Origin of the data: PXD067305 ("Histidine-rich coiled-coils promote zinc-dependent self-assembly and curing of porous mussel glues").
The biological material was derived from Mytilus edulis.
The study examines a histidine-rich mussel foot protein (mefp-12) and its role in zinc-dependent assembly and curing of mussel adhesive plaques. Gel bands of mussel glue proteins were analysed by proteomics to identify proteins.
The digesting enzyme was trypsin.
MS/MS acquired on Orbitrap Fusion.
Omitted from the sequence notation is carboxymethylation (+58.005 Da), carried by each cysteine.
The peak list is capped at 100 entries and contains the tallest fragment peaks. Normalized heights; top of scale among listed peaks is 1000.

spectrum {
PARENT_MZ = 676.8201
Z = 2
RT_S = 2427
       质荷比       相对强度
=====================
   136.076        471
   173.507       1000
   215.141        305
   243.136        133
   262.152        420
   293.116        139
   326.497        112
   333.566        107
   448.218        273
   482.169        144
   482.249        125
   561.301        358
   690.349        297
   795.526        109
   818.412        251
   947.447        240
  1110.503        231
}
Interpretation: ELYEQEIADSR
Estimated confidence: 0.99
Formula: C57H89N15O23 | Theoretical neutral mass: 1351.6256 Da | Backbone bonds with an ion: 7 of 10 | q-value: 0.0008 | Protein match: Uncharacterized protein (MEDL_49925, A0A8S3TVE5) | Residues: 129-139 | Taxon: Mytilus edulis
Fragment ions:
| m/z | ion |
|---|---|
| 262.152 | y2 |
| 448.218 | y4 |
| 561.301 | y5 |
| 690.349 | y6 |
| 818.412 | y7 |
| 947.447 | y8 |
| 1110.503 | y9 |
| 243.136 | b2 |
| 215.141 | a2 |
| 293.116 | int. YE |
| 136.076 | Imm-Y |